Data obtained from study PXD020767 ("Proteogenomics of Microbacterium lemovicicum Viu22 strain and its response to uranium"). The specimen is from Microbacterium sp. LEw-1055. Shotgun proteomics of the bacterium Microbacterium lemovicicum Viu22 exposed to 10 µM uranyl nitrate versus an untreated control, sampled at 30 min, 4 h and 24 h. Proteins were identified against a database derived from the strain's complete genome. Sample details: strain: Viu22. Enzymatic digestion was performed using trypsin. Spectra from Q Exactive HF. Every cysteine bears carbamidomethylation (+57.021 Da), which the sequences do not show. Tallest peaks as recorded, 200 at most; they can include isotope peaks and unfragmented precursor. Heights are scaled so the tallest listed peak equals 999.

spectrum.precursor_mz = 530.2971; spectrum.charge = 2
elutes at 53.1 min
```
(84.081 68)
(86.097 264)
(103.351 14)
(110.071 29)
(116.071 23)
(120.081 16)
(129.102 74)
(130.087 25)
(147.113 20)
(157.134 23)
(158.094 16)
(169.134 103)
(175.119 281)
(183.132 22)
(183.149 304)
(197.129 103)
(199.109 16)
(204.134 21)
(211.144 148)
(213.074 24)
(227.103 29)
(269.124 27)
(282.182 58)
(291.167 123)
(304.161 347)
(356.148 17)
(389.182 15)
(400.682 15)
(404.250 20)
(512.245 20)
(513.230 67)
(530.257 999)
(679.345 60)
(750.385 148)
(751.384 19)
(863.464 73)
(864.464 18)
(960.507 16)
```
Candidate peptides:
1. VPLASGMLSGK (0.99)
Formula: C46H82N12O14S; Monoisotopic mass: 1058.5794 Da; Precursor mass error: +0.2 ppm; Matched intensity: 33%; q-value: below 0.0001; Measured neutral mass: 1058.580 Da; Residues the ladder does not order: V1-P2, S5-M7
Peak identities:
147.113	y1
204.134	y2
291.167	y3
404.250	y4
679.345	y7
750.385	y8
863.464	y9
197.129	b2
129.102	y1-H2O
130.087	y1-NH3
169.134	a2
282.182	int PLA
84.081	immonium K-NH3
86.097	immonium L/I
751.384	y8 M+1
864.464	y9 M+1